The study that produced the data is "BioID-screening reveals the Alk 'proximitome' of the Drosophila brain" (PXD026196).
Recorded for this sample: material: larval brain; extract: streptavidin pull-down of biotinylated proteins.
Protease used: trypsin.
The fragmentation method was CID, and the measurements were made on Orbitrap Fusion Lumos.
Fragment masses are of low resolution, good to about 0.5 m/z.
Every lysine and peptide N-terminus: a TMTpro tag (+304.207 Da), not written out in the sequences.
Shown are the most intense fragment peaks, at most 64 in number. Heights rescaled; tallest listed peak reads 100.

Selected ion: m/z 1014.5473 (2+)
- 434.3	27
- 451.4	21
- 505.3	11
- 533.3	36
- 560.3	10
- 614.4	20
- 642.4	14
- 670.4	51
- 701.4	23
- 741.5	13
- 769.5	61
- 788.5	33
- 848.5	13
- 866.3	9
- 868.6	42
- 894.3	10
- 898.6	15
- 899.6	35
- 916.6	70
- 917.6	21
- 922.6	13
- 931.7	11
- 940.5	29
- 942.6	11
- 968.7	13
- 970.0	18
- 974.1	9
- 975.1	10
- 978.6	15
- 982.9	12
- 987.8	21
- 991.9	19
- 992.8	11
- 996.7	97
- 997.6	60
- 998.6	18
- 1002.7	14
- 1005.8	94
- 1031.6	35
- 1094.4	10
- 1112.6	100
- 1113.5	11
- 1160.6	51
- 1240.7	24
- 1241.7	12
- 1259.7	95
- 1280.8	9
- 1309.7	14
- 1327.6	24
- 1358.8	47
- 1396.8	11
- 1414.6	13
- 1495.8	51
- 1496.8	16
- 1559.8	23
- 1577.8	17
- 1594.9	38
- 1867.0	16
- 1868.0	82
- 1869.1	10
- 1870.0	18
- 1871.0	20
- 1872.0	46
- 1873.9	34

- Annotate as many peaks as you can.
  b1	434.3
y1	451.4
a2	505.3
b2	533.3
y2	614.4
a3	642.4
b3	670.4
y3	701.4
a4	741.5
b4	769.5
y4	788.5
b5	868.6
y5-18	898.6
y5-17	899.6
y5	916.6
y5 M+1	917.6
precursor-18^2	1005.8
y6	1031.6
b7	1112.6
b7 M+1	1113.5
y7	1160.6
b8	1240.7
y8	1259.7
b9-18	1309.7
b9	1327.6
y9	1358.8
b10-18	1396.8
b10	1414.6
y10	1495.8
y10 M+1	1496.8
b11-18	1559.8
b11	1577.8
y11	1594.9

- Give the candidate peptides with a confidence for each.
  EVHVVEDQSSYK
Assignment confidence: high, 99%

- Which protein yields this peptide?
  receptor protein-tyrosine kinase (Alk, Q7KJ08), residues 758 to 769.

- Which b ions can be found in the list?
  b1, b2, b3, b4, b5, b7, b8, b9, b10 and b11.

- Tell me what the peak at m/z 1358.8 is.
  For m/z 1358.8, the assignment is y9: the last 9 residues (VVEDQSSYK), charge 1+.